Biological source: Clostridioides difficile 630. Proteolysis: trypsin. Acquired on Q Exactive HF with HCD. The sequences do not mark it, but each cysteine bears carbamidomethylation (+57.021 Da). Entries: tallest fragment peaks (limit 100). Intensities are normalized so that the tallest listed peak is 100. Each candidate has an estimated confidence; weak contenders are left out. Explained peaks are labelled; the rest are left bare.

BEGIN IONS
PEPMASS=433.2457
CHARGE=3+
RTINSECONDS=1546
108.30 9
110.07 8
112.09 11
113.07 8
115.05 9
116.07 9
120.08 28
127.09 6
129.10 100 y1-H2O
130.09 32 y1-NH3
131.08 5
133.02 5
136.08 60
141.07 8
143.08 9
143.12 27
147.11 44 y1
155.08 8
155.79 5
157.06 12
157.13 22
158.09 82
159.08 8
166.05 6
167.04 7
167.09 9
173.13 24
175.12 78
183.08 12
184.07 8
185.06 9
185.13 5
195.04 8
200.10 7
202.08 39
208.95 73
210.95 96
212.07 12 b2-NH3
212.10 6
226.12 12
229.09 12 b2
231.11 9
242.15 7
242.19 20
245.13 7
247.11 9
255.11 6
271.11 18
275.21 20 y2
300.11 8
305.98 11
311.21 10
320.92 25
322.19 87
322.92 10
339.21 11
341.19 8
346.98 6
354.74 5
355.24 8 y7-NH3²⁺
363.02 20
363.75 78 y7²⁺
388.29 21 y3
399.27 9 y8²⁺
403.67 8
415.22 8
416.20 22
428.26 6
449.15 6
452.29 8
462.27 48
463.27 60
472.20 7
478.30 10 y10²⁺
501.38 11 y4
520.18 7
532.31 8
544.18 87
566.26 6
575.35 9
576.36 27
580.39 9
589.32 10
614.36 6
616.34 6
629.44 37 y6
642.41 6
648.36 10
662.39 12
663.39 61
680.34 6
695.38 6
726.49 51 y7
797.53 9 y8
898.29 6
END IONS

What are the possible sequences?
NNNGTAPGAILKK (prob. 99%)

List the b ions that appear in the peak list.
b2.

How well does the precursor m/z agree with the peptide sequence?
The error is +0.2 ppm, given a calculated m/z of 433.2456.

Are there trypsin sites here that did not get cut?
1, C-terminal to K12.

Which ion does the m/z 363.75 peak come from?
The m/z 363.75 peak is y7²⁺, meaning the last 7 residues (PGAILKK), charge 2+.